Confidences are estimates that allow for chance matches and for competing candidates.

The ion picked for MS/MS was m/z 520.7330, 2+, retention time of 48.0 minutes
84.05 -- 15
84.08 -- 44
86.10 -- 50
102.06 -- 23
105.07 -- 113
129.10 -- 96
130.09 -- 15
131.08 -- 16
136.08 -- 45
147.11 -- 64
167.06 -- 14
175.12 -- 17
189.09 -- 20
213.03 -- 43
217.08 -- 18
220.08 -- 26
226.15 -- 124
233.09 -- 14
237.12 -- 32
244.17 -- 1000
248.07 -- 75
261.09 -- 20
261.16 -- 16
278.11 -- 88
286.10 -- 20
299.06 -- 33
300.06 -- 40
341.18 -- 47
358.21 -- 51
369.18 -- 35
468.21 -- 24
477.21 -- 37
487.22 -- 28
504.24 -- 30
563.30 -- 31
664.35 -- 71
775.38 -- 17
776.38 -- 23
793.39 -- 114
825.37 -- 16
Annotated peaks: 84.05 -> E-H2O immonium, 84.08 -> K-NH3 immonium, 86.10 -> L/I immonium, 102.06 -> E immonium, 129.10 -> y1-H2O, 130.09 -> y1-NH3, 147.11 -> y1, 220.08 -> a2, 248.07 -> b2, 468.21 -> y8-H2O^2, 477.21 -> y8^2, 563.30 -> y5, 664.35 -> y6, 775.38 -> y7-H2O, 793.39 -> y7
Peptide call: SC[Carbamidomethyl]ETSESLK [0.99]
Mods: carbamidomethylation on C2 | Calculated monoisotopic mass: 1039.4492 Da | Error: +2.2 ppm | Intensity explained: 27% | Bond coverage: 5 of 8 | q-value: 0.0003 | Organism: Saccharomyces cerevisiae | Residues the ladder does not order: S5-L8

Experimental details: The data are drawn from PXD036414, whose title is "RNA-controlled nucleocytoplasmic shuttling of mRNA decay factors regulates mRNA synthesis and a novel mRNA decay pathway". Sampled organism(s): Saccharomyces cerevisiae. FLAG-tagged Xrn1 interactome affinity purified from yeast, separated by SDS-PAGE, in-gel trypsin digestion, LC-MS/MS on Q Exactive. The protein sample was treated with trypsin for digestion. Fragmentation by HCD; spectra measured on Q Exactive.